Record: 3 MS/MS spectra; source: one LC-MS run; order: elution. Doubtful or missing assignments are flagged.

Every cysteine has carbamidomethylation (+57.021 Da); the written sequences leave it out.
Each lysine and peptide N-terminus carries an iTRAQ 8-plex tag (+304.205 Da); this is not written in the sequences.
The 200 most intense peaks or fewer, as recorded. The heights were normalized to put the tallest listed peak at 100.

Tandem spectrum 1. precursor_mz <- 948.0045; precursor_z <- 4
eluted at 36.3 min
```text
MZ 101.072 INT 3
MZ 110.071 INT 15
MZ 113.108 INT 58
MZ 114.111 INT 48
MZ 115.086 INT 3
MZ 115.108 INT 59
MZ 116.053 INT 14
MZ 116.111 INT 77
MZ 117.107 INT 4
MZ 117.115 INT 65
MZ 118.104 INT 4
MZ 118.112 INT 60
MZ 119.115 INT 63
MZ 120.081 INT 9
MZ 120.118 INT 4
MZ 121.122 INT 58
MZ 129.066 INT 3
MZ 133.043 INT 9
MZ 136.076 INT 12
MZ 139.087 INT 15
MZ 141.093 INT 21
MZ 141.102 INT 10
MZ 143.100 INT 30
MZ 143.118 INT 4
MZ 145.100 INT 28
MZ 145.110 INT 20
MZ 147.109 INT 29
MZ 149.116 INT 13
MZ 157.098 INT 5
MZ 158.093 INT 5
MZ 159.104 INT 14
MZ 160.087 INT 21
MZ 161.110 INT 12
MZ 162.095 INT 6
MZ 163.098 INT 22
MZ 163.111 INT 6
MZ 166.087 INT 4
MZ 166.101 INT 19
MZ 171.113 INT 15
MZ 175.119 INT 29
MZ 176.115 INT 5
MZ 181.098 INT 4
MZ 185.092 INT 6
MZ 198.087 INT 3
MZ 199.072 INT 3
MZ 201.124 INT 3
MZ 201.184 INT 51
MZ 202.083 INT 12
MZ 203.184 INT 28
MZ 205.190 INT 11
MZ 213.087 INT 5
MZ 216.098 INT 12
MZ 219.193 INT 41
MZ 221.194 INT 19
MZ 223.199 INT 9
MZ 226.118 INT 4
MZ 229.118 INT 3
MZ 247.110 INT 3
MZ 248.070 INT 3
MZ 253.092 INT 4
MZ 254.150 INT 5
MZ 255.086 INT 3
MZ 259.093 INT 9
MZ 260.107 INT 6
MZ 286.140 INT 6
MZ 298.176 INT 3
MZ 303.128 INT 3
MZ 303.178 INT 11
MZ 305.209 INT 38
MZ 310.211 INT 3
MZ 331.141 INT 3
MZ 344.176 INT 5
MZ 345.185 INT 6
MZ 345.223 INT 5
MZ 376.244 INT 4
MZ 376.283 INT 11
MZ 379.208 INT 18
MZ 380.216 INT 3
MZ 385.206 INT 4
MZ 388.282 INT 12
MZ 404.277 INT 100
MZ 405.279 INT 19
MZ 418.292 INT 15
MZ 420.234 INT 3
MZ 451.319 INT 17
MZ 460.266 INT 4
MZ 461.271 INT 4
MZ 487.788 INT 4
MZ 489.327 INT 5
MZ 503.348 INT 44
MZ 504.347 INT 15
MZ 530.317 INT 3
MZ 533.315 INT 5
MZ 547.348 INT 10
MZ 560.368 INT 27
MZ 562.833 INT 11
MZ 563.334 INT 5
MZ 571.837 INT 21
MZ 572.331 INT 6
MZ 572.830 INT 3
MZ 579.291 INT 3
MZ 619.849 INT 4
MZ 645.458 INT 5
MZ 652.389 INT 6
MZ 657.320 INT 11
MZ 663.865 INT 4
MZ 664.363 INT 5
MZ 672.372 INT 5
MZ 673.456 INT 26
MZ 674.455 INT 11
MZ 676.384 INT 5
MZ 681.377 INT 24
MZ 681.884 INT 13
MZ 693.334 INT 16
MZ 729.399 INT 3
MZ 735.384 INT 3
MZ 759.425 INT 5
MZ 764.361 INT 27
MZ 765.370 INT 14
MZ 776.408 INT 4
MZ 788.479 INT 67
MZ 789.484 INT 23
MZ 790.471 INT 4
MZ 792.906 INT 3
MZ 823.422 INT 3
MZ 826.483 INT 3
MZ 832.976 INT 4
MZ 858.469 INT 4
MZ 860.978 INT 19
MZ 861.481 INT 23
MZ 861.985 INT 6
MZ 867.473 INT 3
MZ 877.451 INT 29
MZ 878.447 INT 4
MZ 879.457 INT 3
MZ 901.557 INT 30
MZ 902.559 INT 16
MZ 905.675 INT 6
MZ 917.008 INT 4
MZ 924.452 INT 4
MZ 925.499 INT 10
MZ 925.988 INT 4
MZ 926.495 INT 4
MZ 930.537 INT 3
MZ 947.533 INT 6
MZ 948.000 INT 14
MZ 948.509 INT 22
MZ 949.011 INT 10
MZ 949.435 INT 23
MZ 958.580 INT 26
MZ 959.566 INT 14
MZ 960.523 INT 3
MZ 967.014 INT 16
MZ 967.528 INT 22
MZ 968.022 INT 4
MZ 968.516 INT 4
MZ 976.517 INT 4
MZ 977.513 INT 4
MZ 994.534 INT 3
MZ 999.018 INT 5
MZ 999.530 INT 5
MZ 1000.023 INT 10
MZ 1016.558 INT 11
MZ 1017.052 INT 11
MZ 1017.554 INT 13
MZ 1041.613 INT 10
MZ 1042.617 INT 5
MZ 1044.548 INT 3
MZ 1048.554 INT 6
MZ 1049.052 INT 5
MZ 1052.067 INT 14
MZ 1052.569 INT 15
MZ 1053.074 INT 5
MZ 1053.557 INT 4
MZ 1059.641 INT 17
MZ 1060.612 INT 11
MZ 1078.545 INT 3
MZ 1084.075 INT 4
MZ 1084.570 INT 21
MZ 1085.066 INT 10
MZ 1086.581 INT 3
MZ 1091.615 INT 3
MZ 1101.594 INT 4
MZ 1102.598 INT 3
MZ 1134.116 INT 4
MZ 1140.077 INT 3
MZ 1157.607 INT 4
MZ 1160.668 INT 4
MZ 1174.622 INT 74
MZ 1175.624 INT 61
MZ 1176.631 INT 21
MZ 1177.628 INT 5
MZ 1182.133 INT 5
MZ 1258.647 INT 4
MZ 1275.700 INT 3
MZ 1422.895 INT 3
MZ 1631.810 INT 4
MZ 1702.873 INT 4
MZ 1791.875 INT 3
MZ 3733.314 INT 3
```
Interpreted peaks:
175.119 → y1 +R
379.208 → y3 +GF
579.291 → y5 +AE
693.334 → y6 +N
764.361 → y7 +A
877.451 → y8 +I
976.517 → y9 +V
1174.622 → y11 +PT
860.978 → y14(2+) +GGK
925.499 → y15(2+) +E
999.018 → y16(2+) +M[+15.9949]
1048.554 → y17(2+) +V
1084.075 → y18(2+) +A
404.277 → b1 +V
503.348 → b2 +V
560.368 → b3 +G
673.456 → b4 +I
788.479 → b5 +D
901.557 → b6 +L
958.580 → b7 +G
1059.641 → b8 +T
1160.668 → b9 +T
158.093 → y1-NH3
1157.607 → y11-NH3
917.008 → y15-NH3(2+)
1016.558 → y17-CH4SO(2+)
1052.067 → y18-CH4SO(2+)
1041.613 → b8-H2O
376.283 → a1
645.458 → a4
286.140 → internal GID
298.176 → internal PTV
303.128 → internal TNS
331.141 → internal CVA
385.206 → internal VGID
547.348 → internal GGK
133.043 → imm(C(cam))
305.209 → cleaved tag
113.108 → tag reporter
114.111 → tag reporter
115.108 → tag reporter
116.111 → tag reporter
117.107 → tag reporter
117.115 → tag reporter
118.104 → tag reporter
118.112 → tag reporter
119.115 → tag reporter
120.118 → tag reporter
121.122 → tag reporter
405.279 → b1 iso1
504.347 → b2 iso1
674.455 → b4 iso1
765.370 → y7 iso1
789.484 → b5 iso1
861.481 → y14(2+) iso1
861.985 → y14(2+) iso2
878.447 → y8 iso1
879.457 → y8 iso2
902.559 → b6 iso1
977.513 → y9 iso1
1017.052 → y17-CH4SO(2+) iso1
1017.554 → y17-CH4SO(2+) iso2
1042.617 → b8-H2O iso1
1049.052 → y17(2+) iso1
1052.569 → y18-CH4SO(2+) iso1
1053.074 → y18-CH4SO(2+) iso2
1084.570 → y18(2+) iso1
1085.066 → y18(2+) iso2
1175.624 → y11 iso1
1176.631 → y11 iso2
1177.628 → y11 iso3
What it could be: {"VVGIDLGTTNSCVAVM[+15.9949]EGGKPTVIANAEGFR via the M+2 peak": 0.98}
Monoisotopic mass: 3785.9906 Da | Precursor neutral mass: 3787.989 Da (M+2 peak)

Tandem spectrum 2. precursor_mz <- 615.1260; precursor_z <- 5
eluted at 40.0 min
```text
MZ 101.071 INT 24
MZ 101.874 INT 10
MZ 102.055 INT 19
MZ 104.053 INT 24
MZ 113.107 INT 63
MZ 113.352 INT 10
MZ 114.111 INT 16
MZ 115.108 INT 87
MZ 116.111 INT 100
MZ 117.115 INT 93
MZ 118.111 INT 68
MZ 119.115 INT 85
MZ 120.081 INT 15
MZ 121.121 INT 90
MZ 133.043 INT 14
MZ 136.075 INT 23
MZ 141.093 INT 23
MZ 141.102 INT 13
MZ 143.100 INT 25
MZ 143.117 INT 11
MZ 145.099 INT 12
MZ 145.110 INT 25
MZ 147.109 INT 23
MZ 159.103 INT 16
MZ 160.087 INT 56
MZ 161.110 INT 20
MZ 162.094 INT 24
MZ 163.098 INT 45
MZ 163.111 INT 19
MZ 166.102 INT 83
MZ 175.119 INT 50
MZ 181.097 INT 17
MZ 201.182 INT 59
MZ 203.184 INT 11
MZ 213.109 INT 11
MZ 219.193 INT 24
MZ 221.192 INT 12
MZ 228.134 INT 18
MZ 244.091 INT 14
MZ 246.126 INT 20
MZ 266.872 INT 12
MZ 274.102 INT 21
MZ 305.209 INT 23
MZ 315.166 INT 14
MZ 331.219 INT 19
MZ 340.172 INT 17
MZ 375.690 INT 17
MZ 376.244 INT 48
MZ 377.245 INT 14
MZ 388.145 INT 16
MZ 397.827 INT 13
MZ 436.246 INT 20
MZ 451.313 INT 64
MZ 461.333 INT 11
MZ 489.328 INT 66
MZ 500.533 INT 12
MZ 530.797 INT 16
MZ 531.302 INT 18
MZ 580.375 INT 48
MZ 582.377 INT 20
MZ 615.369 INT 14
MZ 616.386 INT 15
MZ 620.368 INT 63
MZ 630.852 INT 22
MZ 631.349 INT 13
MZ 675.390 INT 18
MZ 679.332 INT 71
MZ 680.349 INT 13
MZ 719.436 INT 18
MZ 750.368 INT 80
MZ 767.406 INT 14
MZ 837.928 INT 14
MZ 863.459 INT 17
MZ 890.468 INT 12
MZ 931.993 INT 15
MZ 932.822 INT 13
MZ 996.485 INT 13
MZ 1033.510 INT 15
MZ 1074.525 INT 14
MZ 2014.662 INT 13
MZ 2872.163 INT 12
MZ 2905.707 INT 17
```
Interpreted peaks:
175.119 → y1 +R
331.219 → y2 +R
530.797 → y9(2+)
630.852 → y11(2+) +VT
767.406 → y14(2+) +GSE
376.244 → b1 +A
489.328 → b2 +L
620.368 → b3 +M
719.436 → b4 +V
315.166 → y5-NH3(2+)
837.928 → y16-NH3(2+)
461.333 → a2
274.102 → internal GSE
102.055 → imm(E)
104.053 → imm(M)
133.043 → imm(C(cam))
305.209 → cleaved tag
113.107 → tag reporter
114.111 → tag reporter
115.108 → tag reporter
116.111 → tag reporter
117.115 → tag reporter
118.111 → tag reporter
119.115 → tag reporter
121.121 → tag reporter
377.245 → b1 iso1
531.302 → y9(2+) iso1
631.349 → y11(2+) iso1
What it could be: {"ALMVCIPTTSGTGSEVTPFAVVTDRR via the M+2 peak": 0.90}
Monoisotopic mass: 3068.5941 Da | Precursor neutral mass: 3070.594 Da (M+2 peak)

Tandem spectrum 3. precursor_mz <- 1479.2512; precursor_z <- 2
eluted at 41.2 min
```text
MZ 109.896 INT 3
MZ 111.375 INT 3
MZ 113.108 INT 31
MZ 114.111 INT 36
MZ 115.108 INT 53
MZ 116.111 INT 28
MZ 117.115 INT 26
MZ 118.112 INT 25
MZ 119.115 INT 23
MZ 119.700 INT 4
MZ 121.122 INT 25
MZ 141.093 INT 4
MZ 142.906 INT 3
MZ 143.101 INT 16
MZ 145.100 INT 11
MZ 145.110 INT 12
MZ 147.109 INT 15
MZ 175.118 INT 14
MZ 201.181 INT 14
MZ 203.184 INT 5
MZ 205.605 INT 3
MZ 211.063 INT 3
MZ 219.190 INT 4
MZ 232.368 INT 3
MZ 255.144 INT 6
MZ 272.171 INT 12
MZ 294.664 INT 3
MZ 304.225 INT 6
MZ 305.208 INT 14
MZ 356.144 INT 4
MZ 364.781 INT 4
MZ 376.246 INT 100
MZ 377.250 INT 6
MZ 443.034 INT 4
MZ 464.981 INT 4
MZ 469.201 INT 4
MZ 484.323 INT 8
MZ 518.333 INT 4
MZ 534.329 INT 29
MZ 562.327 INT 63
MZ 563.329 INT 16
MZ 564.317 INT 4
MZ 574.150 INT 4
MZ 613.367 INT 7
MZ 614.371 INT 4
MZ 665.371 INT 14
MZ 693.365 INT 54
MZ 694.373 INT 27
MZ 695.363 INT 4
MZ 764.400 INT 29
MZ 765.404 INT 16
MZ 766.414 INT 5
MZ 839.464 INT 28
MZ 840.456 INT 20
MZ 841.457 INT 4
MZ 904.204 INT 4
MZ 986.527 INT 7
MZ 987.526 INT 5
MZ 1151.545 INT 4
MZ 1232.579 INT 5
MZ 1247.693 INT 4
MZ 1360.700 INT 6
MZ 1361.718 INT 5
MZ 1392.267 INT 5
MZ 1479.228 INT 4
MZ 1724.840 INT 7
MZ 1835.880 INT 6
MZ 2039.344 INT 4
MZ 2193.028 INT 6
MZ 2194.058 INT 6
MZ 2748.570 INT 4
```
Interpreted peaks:
175.118 → y1 +R
272.171 → y2 +P
484.323 → y4 +VL
613.367 → y5 +E
839.464 → y7 +PE
986.527 → y8 +F
1724.840 → y14
2193.028 → y18
376.246 → b1 +A
562.327 → b2 +W
693.365 → b3 +M
764.400 → b4 +A
1232.579 → b8
255.144 → y2-NH3
1835.880 → y15-NH3
534.329 → a2
665.371 → a3
356.144 → internal PEE
469.201 → internal PQDQ
113.108 → tag reporter
114.111 → tag reporter
115.108 → tag reporter
116.111 → tag reporter
117.115 → tag reporter
118.112 → tag reporter
119.115 → tag reporter
121.122 → tag reporter
377.250 → b1 iso1
563.329 → b2 iso1
614.371 → y5 iso1
694.373 → b3 iso1
765.404 → b4 iso1
766.414 → b4 iso2
987.526 → y8 iso1
What it could be: {"AWMAPQDQPHEN[+0.9840]FIFPEEVLPR via the M+1 peak": 0.45, "AWMAPQDQPHENFIFPEEVLPR via the M+2 peak": 0.45}
A deamidated peptide is hard to tell from a heavier isotope of the unmodified one.
Precursor neutral mass: 2956.488 Da (M+1 peak)

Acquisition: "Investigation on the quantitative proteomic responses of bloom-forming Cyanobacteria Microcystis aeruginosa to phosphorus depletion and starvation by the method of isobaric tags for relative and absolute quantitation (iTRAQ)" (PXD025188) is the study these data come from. Sampled organism(s): Microcystis aeruginosa. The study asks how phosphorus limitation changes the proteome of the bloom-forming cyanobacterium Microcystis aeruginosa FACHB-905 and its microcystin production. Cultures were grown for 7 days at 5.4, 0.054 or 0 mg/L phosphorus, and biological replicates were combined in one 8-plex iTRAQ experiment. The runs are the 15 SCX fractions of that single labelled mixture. Digestion was done with trypsin. Instrument: Q Exactive HF (fragmentation by HCD).